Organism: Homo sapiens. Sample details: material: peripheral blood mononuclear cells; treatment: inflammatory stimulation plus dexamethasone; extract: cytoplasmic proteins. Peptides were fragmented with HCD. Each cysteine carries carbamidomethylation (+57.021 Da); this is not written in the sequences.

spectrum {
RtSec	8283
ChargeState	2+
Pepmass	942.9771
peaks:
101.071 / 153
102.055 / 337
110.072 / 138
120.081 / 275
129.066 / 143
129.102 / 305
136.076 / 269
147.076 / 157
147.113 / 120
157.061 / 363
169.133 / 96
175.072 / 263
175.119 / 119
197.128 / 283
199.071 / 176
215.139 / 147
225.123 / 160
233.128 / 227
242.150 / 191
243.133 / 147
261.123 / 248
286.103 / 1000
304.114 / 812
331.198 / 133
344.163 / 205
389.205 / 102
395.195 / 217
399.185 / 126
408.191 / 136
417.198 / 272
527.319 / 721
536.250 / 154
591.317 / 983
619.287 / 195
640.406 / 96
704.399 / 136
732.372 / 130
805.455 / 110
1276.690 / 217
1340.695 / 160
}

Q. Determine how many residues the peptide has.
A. The peptide has 16 residues.

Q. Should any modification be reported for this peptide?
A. Yes. Present: oxidation on M14.

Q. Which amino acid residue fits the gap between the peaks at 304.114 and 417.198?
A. The residue matching the gap of 113.084 is leucine or isoleucine (L/I), residue mass 113.084.

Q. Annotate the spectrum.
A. {"101.071": "imm Q", "102.055": "imm E", "120.081": "imm F", "129.102": "y1-H2O", "136.076": "imm Y", "147.076": "a2", "147.113": "y1", "157.061": "b2-H2O", "169.133": "internal-PV-CO", "175.072": "b2", "197.128": "internal-PV", "215.139": "internal-TL", "225.123": "internal-EL-H2O", "233.128": "internal-PY-CO", "242.150": "internal-LQ", "243.133": "internal-EL", "261.123": "internal-PY", "286.103": "b3-H2O", "304.114": "b3", "331.198": "y3-CH4SO", "344.163": "internal-PVM[Oxidation]", "389.205": "a4", "395.195": "y3", "399.185": "b4-H2O", "408.191": "internal-PYF", "417.198": "b4", "527.319": "y5-CH4SO", "536.250": "internal-QPYF", "591.317": "y5", "640.406": "y6-CH4SO", "704.399": "y6", "805.455": "y7", "1276.690": "y11-CH4SO", "1340.695": "y11"}

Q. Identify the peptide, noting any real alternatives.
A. SSELQPYFQTLPVM[Oxidation]TK, 0.99